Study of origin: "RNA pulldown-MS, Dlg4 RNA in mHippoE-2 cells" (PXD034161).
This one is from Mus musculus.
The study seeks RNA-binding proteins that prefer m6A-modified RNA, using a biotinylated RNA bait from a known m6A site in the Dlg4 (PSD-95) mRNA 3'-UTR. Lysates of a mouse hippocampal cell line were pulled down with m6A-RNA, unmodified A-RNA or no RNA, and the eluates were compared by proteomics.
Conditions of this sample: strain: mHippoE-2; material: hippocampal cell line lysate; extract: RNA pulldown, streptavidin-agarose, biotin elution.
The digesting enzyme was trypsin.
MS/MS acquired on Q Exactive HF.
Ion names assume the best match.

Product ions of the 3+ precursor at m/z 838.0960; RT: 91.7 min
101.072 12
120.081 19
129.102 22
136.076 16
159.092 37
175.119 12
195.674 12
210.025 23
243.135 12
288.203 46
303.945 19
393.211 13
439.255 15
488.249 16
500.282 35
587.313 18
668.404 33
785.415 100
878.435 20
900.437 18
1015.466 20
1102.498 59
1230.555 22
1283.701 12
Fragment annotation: y1 +R (175.119), y2 +L (288.203), y4 +PD (500.282), y5 +S (587.313), y7 +PT (785.415), y7^2 (393.211), y8 +D (900.437), y9 +D (1015.466), y10 +S (1102.498), y11 +Q (1230.555), b6 (668.404), imm(Q) (101.072), imm(W) (159.092)
What it could be:
* KQGLLQWLDSLQSDDPTSPDLR (confidence 0.90)
Calculated mass: 2511.2605 Da; Bond coverage: 10 of 21; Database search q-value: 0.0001; From protein: DNA polymerase eta (Polh, Q9JJN0); Taxon: Mus musculus; Order taken from the database: K1-Q6, W7-L11, P16-T17, P19-D20